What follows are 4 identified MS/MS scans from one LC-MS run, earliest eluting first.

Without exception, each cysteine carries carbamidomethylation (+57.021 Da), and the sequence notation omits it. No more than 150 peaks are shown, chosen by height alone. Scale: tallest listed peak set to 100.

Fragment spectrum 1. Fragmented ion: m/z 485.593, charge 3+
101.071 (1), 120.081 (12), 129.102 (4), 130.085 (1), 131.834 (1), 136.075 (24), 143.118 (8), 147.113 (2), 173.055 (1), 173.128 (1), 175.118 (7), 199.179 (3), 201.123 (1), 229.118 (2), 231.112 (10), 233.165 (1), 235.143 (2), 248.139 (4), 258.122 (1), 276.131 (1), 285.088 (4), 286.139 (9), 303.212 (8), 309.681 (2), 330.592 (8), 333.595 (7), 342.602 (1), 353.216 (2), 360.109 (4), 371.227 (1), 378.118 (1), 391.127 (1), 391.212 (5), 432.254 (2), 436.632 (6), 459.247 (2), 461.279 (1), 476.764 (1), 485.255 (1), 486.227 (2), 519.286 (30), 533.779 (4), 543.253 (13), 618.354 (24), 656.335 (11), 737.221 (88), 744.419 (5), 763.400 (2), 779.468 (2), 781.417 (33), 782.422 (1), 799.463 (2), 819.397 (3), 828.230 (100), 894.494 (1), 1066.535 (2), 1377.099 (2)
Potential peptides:
* QFLDGIYVSEKR (0.99)
Cleavages seen: 9 of 11 | Order taken from the database: Q1-F2, D4-G5
Peak annotations: 101.07 a1; 120.08 immonium F; 136.08 immonium Y; 173.06 internal DG; 175.12 y1; 201.12 internal LD-28; 229.12 internal LD; 248.14 a2; 258.12 b2-18; 276.13 b2; 286.14 internal LDG; 303.21 y2; 309.68 y5^2; 391.21 y6^2; 432.25 y3; 519.29 y4; 533.78 y9^2; 543.25 b5-18; 618.35 y5; 656.34 b6-18; 763.40 y6-18; 781.42 y6; 782.42 y6 iso1; 819.40 b7-18; 894.49 y7

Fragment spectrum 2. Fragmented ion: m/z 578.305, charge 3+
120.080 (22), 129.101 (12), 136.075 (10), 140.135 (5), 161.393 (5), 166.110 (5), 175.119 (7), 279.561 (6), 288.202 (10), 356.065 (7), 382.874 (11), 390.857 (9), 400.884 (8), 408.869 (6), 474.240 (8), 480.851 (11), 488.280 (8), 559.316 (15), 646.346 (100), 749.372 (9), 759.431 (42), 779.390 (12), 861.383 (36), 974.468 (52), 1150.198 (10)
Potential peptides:
* VFDRDGNGLISAAELR (0.90)
Cleavages seen: 7 of 15 | Taxon: Paramecium tetraurelia | Order taken from the database: V1-G8, A13-E14
Peak annotations: 120.08 immonium F; 175.12 y1; 288.20 y2; 488.28 y4; 559.32 y5; 646.35 y6; 759.43 y7; 861.38 b8; 974.47 b9

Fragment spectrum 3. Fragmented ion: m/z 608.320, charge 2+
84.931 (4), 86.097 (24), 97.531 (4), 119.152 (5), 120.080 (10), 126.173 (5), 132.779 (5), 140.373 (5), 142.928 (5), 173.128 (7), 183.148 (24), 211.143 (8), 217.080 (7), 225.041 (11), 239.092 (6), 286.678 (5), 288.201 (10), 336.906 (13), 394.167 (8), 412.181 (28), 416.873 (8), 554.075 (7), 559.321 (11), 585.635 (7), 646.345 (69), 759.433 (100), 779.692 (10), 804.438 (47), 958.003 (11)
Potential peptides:
* DGNGLISAAELR (0.90)
Cleavages seen: 4 of 11 | Taxon: Paramecium tetraurelia | Order taken from the database: D1-L5, A8-E10, L11-R12
Peak annotations: 86.10 immonium L/I; 288.20 y2; 559.32 y5; 646.35 y6; 759.43 y7

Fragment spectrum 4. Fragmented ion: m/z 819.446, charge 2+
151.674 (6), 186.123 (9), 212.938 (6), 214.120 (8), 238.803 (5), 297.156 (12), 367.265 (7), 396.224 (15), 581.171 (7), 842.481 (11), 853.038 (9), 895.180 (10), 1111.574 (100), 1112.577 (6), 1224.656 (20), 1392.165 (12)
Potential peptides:
* NVTVLPGDGIGPEITR (0.90)
Cleavages seen: 4 of 15 | Taxon: Paramecium tetraurelia | Order taken from the database: N1-V2, T3-V4, P6-D8, G9-R16
Peak annotations: 186.12 a2; 214.12 b2; 297.16 b3-18; 396.22 b4-18; 842.48 y8; 1111.57 y11; 1112.58 y11 iso1; 1224.66 y12

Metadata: Sample organism: Paramecium tetraurelia. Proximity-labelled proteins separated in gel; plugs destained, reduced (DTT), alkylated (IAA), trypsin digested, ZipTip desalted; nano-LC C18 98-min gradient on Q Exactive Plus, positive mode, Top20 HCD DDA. The protein sample was treated with trypsin for digestion.